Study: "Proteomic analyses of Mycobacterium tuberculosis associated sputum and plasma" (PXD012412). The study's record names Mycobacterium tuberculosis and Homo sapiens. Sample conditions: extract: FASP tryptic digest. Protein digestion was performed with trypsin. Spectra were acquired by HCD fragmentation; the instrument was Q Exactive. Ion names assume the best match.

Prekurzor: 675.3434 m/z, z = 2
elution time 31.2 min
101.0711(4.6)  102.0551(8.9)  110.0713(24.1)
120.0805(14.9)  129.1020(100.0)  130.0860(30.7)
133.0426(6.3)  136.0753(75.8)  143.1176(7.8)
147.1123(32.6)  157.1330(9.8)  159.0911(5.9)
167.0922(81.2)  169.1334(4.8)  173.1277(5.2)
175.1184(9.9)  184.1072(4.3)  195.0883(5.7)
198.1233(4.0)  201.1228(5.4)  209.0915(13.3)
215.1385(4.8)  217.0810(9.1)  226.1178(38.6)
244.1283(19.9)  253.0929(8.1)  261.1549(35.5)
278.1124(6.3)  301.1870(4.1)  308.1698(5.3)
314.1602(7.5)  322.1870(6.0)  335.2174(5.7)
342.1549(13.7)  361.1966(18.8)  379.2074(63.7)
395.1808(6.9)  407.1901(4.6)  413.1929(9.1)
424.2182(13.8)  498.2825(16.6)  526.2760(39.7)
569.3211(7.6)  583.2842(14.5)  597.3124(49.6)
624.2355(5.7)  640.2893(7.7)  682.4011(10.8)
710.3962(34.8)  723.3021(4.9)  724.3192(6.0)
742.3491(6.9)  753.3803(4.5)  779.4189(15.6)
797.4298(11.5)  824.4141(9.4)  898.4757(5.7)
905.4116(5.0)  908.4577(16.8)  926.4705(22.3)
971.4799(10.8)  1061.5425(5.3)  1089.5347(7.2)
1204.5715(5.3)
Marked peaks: 147.1123 y1 +K; 261.1549 y2 +N; 424.2182 y3 +Y; 640.2893 y5 +SE; 753.3803 y6 +I; 824.4141 y7 +A; 971.4799 y8 +F; 583.2842 y9^2 +H(+57.02); 379.2074 b3 +ALH(+57.02); 526.2760 b4 +F; 597.3124 b5 +A; 710.3962 b6 +I; 797.4298 b7 +S; 926.4705 b8 +E; 1089.5347 b9 +Y; 129.1020 y1-H2O; 130.0860 y1-NH3; 244.1283 y2-NH3; 407.1901 y3-NH3; 361.1966 b3-H2O; 779.4189 b7-H2O; 908.4577 b8-H2O; 157.1330 a2; 498.2825 a4; 569.3211 a5; 682.4011 a6; 898.4757 a8; 1061.5425 a9; 173.1277 internal IS-CO; 201.1228 internal IS; 217.0810 internal SE; 278.1124 internal YN; 308.1698 internal LH(+57.02); 314.1602 internal H(+57.02)F-CO; 342.1549 internal H(+57.02)F; 413.1929 internal H(+57.02)FA; 102.0551 Imm-E; 110.0713 Imm-H; 120.0805 Imm-F; 136.0753 Imm-Y
Rank 1: ALH(+57.02)FAISEYNK 0.90
PTMs: carbamidomethylation on H3
Molecular formula: C62H92N16O18
Calculated mass: 1348.6776 Da
Measured neutral mass: 1348.672 Da